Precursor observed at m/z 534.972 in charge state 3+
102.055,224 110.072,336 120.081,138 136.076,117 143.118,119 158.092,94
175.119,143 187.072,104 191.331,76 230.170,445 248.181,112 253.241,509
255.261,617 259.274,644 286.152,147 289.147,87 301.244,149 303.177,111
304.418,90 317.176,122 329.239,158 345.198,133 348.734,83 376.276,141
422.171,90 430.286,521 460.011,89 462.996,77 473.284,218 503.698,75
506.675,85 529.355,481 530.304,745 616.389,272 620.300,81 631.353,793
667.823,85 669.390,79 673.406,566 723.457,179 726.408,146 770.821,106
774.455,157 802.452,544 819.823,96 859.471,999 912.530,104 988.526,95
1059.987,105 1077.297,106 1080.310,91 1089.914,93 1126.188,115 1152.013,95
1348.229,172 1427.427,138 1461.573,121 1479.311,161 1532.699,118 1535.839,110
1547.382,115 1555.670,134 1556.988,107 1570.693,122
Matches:
1) (tmt)-VTVSGEGLTGGIAGR (99%)
Theoretical neutral mass: 1601.8940 Da
Matched intensity: 51%
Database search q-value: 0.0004
Protein: Filamin (MGAL_10B000650, A0A8B6DL76)
Residues: 1835-1849
Organism: Mytilus galloprovincialis
Observed mass: 1601.894 Da
Residues the ladder does not order: G11-I12, A13-G14
Ions assigned: Imm-E at 102.055, y1-NH3 at 158.092, y1 at 175.119, internal GE at 187.072, cleaved tag at 230.170, y3-NH3 at 286.152, a1 at 301.244, y3 at 303.177, b1 at 329.239, b2 at 430.286, y5 at 473.284, b3 at 529.355, y6 at 530.304, b4 at 616.389, y7 at 631.353, b5 at 673.406, a6 at 774.455, b6 at 802.452, b7 at 859.471

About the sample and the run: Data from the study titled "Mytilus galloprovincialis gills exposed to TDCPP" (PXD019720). The sample was sourced from Mytilus galloprovincialis. The protease here was trypsin. Spectrometer: LTQ Orbitrap Elite.